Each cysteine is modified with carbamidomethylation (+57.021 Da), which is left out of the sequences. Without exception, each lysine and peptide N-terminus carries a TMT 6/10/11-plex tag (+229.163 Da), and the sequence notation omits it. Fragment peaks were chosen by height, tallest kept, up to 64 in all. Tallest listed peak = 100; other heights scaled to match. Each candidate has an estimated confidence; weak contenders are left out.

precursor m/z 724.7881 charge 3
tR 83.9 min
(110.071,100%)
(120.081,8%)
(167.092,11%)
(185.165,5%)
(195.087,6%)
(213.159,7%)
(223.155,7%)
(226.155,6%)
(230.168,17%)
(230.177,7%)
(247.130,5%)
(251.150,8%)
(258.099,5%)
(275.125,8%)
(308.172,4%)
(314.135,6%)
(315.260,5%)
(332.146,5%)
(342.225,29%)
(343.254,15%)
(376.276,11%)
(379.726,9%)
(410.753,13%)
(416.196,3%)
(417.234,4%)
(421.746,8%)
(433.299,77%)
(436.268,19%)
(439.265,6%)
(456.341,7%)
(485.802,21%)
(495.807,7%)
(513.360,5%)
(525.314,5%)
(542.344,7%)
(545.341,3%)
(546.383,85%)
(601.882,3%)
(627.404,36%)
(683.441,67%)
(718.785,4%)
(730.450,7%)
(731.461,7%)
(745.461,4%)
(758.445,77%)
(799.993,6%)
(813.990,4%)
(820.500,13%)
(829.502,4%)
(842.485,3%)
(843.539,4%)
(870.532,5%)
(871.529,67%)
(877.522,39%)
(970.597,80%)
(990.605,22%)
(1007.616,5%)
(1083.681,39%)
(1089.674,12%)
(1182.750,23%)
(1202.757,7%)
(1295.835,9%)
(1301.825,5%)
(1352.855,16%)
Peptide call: LLGNMIVIVLGHHLGK (confidence 99%)
Mods: only the fixed ones
Formula: C95[13C]8H176N24[15N]2O22S
Theoretical neutral mass: 2171.3382 Da
Intensity explained: 88%
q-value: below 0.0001
Measured neutral mass: 2171.342 Da
Order not shown by the fragments: none
Fragment annotation: y1 376.28, y2 433.30, y3 546.38, y4 683.44, y4++ 342.23, y5 820.50, y5++ 410.75, y6 877.52, y6++ 439.27, y7 990.61, y7++ 495.81, y8 1089.67, y8++ 545.34, y9 1202.76, y9++ 601.88, y10 1301.83, b1 343.25, b2 456.34, b3 513.36, b4 627.40, b5 758.45, b6 871.53, b7 970.60, b8 1083.68, b9 1182.75, b10 1295.84, b11 1352.86, b12++ 745.46, b13++ 813.99, b14++ 870.53, a1 315.26, a5 730.45, a6 843.54, precursor-H2O+++ 718.79, int. GH-CO 167.09, int. IV-CO 185.17, int. GH 195.09, int. IV 213.16, int. HL-CO 223.16, int. HH-CO 247.13, int. HL 251.15, int. HH 275.13, int. LGH 308.17, int. GHH 332.15, int. LGNM 416.20, immonium H 110.07, cleaved tag 230.17

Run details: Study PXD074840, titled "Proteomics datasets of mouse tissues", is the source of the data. Taxonomy: Mus musculus. enzyme=trypsin. Recorded with HCD fragmentation (instrument: Orbitrap Exploris 240).